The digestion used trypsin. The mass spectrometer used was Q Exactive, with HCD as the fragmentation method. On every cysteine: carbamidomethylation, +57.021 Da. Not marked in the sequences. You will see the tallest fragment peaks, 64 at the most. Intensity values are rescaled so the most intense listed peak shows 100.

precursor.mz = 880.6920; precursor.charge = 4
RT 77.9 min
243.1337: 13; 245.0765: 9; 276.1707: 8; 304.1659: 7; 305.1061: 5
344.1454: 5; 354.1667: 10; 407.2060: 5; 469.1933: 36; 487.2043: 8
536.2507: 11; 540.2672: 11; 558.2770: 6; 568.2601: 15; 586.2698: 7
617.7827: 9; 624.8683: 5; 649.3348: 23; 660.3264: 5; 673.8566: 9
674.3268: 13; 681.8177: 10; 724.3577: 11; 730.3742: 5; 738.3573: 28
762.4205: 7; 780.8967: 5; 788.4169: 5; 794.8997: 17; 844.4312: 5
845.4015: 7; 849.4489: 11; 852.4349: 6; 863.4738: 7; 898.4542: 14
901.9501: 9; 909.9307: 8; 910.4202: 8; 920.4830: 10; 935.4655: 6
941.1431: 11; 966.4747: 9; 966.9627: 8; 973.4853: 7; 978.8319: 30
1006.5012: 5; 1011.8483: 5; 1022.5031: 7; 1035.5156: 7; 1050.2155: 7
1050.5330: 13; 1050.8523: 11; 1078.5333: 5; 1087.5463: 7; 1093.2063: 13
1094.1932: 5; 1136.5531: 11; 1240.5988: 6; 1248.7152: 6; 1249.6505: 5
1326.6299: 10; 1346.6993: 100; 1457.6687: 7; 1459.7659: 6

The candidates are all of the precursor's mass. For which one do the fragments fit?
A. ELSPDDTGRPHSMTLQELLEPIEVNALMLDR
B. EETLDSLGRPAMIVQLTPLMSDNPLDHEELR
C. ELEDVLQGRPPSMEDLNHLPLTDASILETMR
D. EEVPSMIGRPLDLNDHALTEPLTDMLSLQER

Answer C: ELEDVLQGRPPSMEDLNHLPLTDASILETMR.

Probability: 0.99
Assigned peaks: 1346.70 (y12), 469.19 (b4-H2O), 978.83 (y26 3+), 649.33 (y5), 568.26 (b5-H2O), 898.45 (y24 3+), 1093.21 (y29 3+), 243.13 (b2), 536.25 (y4), 849.45 (y7), 1136.55 (y10), 941.14 (y25 3+), 354.17 (b3-H2O), 920.48 (y8), 245.08 (internal-ED), 673.86 (y12 2+), 487.20 (b4), 1087.55 (b19 2+), 762.42 (y6), 1035.52 (y9), 586.27 (b5), 1050.22 (y28 3+), 558.28 (a5), 1240.60 (y22 2+), 1459.77 (y13), 407.21 (y3), 1249.65 (y11), 344.15 (internal-EDV), 1078.53 (b19-H2O 2+), 1011.85 (y27 3+)